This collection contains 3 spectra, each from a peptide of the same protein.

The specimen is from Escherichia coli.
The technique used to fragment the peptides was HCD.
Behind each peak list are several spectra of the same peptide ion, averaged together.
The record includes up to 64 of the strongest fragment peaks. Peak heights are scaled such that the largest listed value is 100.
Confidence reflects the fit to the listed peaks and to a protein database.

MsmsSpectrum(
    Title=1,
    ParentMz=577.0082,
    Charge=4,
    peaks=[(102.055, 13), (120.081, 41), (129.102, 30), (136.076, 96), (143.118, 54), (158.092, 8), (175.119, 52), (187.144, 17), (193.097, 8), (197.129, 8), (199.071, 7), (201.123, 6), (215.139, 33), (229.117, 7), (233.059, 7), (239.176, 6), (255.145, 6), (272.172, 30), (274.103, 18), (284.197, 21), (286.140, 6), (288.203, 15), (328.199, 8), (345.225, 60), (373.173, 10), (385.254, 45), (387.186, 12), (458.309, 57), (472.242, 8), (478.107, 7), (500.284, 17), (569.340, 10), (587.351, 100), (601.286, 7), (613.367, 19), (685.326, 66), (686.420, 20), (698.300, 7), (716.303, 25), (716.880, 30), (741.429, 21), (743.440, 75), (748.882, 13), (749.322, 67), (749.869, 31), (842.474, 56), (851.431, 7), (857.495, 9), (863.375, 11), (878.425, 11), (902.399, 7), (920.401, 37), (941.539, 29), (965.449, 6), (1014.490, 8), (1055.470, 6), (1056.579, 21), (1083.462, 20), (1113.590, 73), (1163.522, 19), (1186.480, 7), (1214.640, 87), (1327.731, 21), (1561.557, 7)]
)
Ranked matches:
1) KVEDEDFGYCESC[Carbamidomethyl]GVEIGIR (prob. 99%)
Assignments: imm E (102.06) | imm F (120.08) | imm Y (136.08) | y1-NH3 (158.09) | y1 (175.12) | int VE-CO (201.12) | int VE (229.12) | int CE (233.06) | int IGI (284.20) | int GVE (286.14) | y2 (288.20) | y3-NH3 (328.20) | y3 (345.23) | y4 (458.31) | b4 (472.24) | y5-H2O (569.34) | y5 (587.35) | b5 (601.29) | y6 (686.42) | b6-H2O (698.30) | b6 (716.30) | y7 (743.44) | b7 (863.38) | b8 (920.40) | a9 (1055.47) | b9 (1083.46) | b10 (1186.48)

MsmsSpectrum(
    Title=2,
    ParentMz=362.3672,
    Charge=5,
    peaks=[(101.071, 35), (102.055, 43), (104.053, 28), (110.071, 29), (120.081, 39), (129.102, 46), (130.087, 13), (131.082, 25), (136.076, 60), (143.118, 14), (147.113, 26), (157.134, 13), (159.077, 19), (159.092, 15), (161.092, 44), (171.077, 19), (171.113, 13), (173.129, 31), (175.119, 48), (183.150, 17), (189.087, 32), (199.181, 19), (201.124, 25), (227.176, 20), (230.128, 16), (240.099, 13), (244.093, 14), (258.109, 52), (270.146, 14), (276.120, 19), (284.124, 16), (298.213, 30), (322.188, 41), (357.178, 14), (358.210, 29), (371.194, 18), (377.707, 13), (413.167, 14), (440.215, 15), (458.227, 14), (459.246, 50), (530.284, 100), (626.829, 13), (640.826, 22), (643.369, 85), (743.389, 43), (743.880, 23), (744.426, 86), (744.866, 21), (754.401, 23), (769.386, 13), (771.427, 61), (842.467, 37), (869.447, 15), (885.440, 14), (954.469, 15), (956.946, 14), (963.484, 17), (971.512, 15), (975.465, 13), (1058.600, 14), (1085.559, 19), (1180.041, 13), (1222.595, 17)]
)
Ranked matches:
1) PGEEYM[Oxidation]NEAQLAHFR (prob. 99%)
Assignments: imm Q (101.07) | imm E (102.06) | imm M (104.05) | imm H (110.07) | imm F (120.08) | imm Y (136.08) | y1 (175.12) | y3 2+ (230.13) | int NE (244.09) | b3 (284.12) | y2 (322.19) | y6-NH3 2+ (377.71) | b4 (413.17) | y3 (459.25) | y4 (530.28) | y5 (643.37) | y6-NH3 (754.40) | y6 (771.43) | y7 (842.47) | y8 (971.51) | y9 (1085.56)

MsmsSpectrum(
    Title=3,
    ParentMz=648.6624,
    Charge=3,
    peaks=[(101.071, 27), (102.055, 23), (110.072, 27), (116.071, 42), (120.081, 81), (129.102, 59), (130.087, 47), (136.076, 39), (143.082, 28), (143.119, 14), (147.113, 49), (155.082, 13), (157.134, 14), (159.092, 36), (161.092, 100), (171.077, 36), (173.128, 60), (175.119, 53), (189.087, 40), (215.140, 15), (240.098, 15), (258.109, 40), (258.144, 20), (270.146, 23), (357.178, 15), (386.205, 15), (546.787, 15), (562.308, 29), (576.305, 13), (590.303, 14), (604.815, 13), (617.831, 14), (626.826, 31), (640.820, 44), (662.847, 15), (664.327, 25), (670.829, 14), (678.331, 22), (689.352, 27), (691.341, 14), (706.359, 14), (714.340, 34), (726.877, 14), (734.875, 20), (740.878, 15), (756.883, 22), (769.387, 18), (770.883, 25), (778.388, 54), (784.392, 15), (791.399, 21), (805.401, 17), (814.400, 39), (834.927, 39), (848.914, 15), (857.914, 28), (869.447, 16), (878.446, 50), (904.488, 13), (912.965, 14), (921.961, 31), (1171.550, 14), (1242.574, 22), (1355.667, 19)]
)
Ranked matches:
1) TSSLSILAIAGVEPYQEK with a potassium ion in place of a proton (+37.956 Da); the site is not settled (prob. 99%)
Assignments: imm Q (101.07) | imm E (102.06) | y1-H2O (129.10) | y1-NH3 (130.09) | imm Y (136.08) | y1 (147.11) | a2 (161.09) | b2-H2O (171.08) | b2 (189.09) | b3-H2O (258.11) | y2-H2O (258.14) | y3-H2O (386.21) | y5 (664.33) | y12 2+ (678.33) | y13 2+ (734.88) | y14-H2O 2+ (769.39) | y14 2+ (778.39) | y15 2+ (834.93) | y16-H2O 2+ (869.45) | y16 2+ (878.45) | y17-H2O 2+ (912.97) | y17 2+ (921.96) | y10 (1171.55) | y11 (1242.57) | y12 (1355.67)

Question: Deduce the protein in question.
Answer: RNA polymerase-binding transcription factor DksA (dksA, P0ABS1).

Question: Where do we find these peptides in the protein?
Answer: TSSLSILAIAGVEPYQEK (9-26), PGEEYMNEAQLAHFR (27-41), KVEDEDFGYCESCGVEIGIR (105-124).

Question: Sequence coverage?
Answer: Residue count: 53 covered of 151 total (35%).